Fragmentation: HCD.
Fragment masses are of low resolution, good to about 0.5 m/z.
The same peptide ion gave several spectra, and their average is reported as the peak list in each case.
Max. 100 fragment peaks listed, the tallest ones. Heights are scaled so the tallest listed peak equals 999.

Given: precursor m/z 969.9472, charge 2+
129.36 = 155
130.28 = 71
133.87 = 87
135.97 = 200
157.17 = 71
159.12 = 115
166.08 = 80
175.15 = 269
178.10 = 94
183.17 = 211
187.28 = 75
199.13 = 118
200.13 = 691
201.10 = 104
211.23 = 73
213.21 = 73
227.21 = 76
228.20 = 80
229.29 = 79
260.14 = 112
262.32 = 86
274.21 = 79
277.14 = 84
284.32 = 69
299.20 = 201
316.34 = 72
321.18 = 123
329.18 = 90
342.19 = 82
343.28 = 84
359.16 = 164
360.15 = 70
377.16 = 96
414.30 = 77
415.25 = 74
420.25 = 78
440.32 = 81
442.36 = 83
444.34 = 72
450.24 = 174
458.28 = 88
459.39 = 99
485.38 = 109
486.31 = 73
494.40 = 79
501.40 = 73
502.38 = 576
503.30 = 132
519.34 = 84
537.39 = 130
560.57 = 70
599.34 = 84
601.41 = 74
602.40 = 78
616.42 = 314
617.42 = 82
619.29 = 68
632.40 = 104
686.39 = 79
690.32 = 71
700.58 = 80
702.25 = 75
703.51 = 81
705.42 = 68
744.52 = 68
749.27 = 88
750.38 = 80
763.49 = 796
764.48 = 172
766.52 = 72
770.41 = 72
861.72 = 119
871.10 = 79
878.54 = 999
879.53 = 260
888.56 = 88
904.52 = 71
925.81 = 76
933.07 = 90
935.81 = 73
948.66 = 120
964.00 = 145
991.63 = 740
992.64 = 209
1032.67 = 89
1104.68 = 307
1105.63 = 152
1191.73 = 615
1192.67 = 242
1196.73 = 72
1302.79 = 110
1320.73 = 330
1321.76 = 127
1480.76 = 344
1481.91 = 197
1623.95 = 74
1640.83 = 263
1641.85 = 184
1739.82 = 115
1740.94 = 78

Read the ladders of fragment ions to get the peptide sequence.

With m/z 969.9472 and charge 2+, the precursor has a neutral mass of 1937.880 Da.

From the C-terminus, the y series, with water plus one proton (19.018) as its origin:
y1 175.15: +156.13 = R
y2 274.21: +99.06 = V
y4 502.38: +228.17 = tentatively D + L/I, or E + V, or M + P, or N + N, order unknown
y5 616.42: +114.04 = N
y6 763.49: +147.07 = F
y7 878.54: +115.05 = D
y8 991.63: +113.09 = L/I
y9 1104.68: +113.05 = L/I
y10 1191.73: +87.05 = S
y11 1320.73: +129.00 = E
y(n) 1480.76: +160.03 = tentatively C + G, order unknown
y(n) 1640.83: +160.07 = tentatively C + G, order unknown
y(n) 1739.82: +98.99 = V
End of the y ladder to MH+: 199.07 = tentatively A + K/Q, order unknown

b series (read from the N-terminus; start 1.007, a proton):
b2 200.13: +199.12 = tentatively A + K/Q, order unknown
b3 299.20: +99.07 = V
b(n) 459.39: +160.19 = tentatively C + G, order unknown
b(n) 619.29: +159.90 = tentatively C + G, order unknown

From these steps alone: [199.12 Da]V[160.19 Da][159.90 Da]ESLLDFN[228.17 Da]VR. Any L could be I.

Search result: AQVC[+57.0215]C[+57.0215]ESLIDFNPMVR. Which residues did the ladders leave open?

199.12 = AQ (calculated 199.096)
160.19 = C[+57.0215] (calculated 160.031)
159.90 = C[+57.0215] (calculated 160.031)
228.17 = PM (calculated 228.093)
Calculated mass 1937.880 Da; observed 1937.880 Da.

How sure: 0.99
Peak assignments: y1-H2O+ = 157.17 | y1+ = 175.15 | b2-NH3+ = 183.17 | b2+ = 200.13 | y2+ = 274.21 | b3+ = 299.20 | b4-NH3+ = 442.36 | b4+ = 459.39 | y4-NH3+ = 485.38 | y4+ = 502.38 | y4+ iso1 = 503.30 | y5-NH3+ = 599.34 | b5-H2O+ = 601.41 | b5-NH3+ = 602.40 | y5+ = 616.42 | y5+ iso1 = 617.42 | b5+ = 619.29 | y6+ = 763.49 | y6+ iso1 = 764.48 | y7+ = 878.54 | y7+ iso1 = 879.53 | y8+ = 991.63 | y8+ iso1 = 992.64 | y9+ = 1104.68 | y9+ iso1 = 1105.63 | y10+ = 1191.73 | y10+ iso1 = 1192.67 | y11-H2O+ = 1302.79 | y11+ = 1320.73 | y11+ iso1 = 1321.76 | y12+ = 1480.76 | y12+ iso1 = 1481.91 | y13+ = 1640.83 | y13+ iso1 = 1641.85 | y14+ = 1739.82 | y14+ iso1 = 1740.94